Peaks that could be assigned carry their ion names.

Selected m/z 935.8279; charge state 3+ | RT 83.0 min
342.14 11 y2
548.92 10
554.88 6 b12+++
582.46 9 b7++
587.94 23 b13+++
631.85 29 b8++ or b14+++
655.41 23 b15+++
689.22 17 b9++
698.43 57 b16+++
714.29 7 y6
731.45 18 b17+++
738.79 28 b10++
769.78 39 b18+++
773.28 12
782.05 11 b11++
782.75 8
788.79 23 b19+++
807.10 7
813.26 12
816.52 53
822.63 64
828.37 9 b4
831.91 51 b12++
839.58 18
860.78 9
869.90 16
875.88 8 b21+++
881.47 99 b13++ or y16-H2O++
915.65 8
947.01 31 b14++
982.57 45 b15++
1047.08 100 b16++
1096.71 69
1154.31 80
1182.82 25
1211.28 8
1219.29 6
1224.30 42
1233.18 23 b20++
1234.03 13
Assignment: [TMT6plex]-LAGK[TMT6plex]PTHVNVSVVMAEVDGTC[Carbamidomethyl]Y [high]
Calculated mass: 2804.4607 Da
Matched intensity: 59%
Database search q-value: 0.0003
Species: Homo sapiens
Stretches of unproven order: L1-K4, P5-H7, V8-N9

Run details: Origin (species): Homo sapiens. Sample details: material: bronchoalveolar lavage fluid supernatant; mixed groups: active TB pretreatment and end of treatment in one TMT set; extract: albumin and IgG depleted, C18 StageTip fractionated peptides; fraction: fraction 7. Proteins were digested with trypsin. Mass spectrometer Orbitrap Fusion Lumos, fragmentation CID. Fragments were measured at unit resolution, so match them within 0.5 m/z.